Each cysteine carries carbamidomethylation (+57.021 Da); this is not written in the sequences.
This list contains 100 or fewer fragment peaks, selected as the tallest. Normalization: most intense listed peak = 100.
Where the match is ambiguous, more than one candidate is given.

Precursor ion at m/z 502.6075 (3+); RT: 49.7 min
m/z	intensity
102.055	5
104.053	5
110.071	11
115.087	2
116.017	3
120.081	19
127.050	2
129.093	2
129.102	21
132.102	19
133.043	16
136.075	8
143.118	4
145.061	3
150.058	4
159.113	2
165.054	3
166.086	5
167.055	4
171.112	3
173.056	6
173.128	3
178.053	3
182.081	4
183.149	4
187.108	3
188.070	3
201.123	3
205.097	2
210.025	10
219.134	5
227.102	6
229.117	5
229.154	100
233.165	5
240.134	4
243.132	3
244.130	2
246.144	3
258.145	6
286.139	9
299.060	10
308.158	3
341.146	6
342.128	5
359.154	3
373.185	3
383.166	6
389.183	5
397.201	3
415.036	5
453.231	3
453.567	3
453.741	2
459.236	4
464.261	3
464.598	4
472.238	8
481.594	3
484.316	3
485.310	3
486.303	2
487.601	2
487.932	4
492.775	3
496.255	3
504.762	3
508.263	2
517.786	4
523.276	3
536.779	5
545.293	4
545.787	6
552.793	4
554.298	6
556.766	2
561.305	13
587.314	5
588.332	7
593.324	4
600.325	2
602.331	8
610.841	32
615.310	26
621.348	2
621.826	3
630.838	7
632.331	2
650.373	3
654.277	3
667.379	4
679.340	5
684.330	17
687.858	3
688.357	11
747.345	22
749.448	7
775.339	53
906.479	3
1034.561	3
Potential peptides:
  N(deam)GIVHRDLKPENL - 98%
Calculated monoisotopic mass: 1504.7998 Da; Precursor mass error: +0.6 ppm; Share of listed intensity explained: 27%; Precursor neutral mass: 1504.801 Da; Residues whose order the peaks leave open: R6-D7, P10-E11
Peak identities: 102.055 -> Imm-E, 110.071 -> Imm-H, 132.102 -> y1, 145.061 -> a2, 173.056 -> b2, 229.117 -> y2-NH3, 246.144 -> y2, 258.145 -> a3, 286.139 -> b3, 341.146 -> internal PEN, 397.201 -> b7^2+, 453.741 -> b8^2+, 464.261 -> y12^3+, 464.598 -> y12^3+ isotope, 472.238 -> y4, 492.775 -> y8^2+, 508.263 -> internal VHRD, 517.786 -> b9^2+, 552.793 -> y9-NH3^2+, 561.305 -> y9^2+, 600.325 -> y5, 602.331 -> y10-NH3^2+, 610.841 -> y10^2+, 621.826 -> b11-H2O^2+, 630.838 -> b11^2+, 667.379 -> y11^2+, 679.340 -> b12-NH3^2+, 687.858 -> b12^2+, 906.479 -> b8, 1034.561 -> b9

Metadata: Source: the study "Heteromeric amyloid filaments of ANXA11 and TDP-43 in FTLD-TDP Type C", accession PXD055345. Source organism: Homo sapiens. Sample conditions: material: prefrontal cortex, sarkosyl-insoluble filament extract; clinical group: FTLD-TDP type C; extract: sarkosyl-insoluble, chymotrypsin digest; fraction: 1. Digestion enzyme: chymotrypsin. Mass spectrometer Q Exactive Plus, fragmentation HCD.